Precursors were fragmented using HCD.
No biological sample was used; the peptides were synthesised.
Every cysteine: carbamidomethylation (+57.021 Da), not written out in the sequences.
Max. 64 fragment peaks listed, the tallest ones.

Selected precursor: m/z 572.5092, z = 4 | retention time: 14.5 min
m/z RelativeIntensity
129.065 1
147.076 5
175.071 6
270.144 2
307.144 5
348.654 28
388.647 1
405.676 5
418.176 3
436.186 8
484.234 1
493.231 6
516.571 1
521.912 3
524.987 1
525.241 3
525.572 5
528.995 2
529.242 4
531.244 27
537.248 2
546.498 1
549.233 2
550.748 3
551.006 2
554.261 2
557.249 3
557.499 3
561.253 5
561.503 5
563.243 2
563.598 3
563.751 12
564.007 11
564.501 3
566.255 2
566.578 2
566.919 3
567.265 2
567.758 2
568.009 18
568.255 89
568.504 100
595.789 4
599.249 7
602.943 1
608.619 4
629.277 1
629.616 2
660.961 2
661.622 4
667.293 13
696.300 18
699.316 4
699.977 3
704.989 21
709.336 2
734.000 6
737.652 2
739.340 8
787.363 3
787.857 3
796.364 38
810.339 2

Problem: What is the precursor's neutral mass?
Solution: Neutral mass = 4 × (m/z − 1.00728) = 2286.008 Da.

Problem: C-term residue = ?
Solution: Lysine [K].

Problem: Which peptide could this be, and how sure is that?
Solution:
1. SSLNQHERTHTGENPYECK, probability 99%

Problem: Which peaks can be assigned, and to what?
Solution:
307.144 → y2
436.186 → y3
599.249 → y4
696.300 → y5
348.654 → y5(2+)
810.339 → y6
405.676 → y6(2+)
549.233 → y9(2+)
629.277 → y15(3+)
667.293 → y16(3+)
704.989 → y17(3+)
528.995 → y17(4+)
734.000 → y18(3+)
550.748 → y18(4+)
175.071 → b2
796.364 → b7
595.789 → b10(2+)
739.340 → b13(2+)
493.231 → b13(3+)
531.244 → b14(3+)
563.598 → b15(3+)
660.961 → b17(3+)
418.176 → y3-H2O
270.144 → b3-H2O
787.363 → b14-H2O(2+)
787.857 → b14-NH3(2+)
147.076 → a2
568.009 → precursor-H2O(4+)
568.255 → precursor-NH3(4+)
529.242 → y17(4+) 13C
568.504 → precursor-NH3(4+) 13C
629.616 → y15(3+) 13C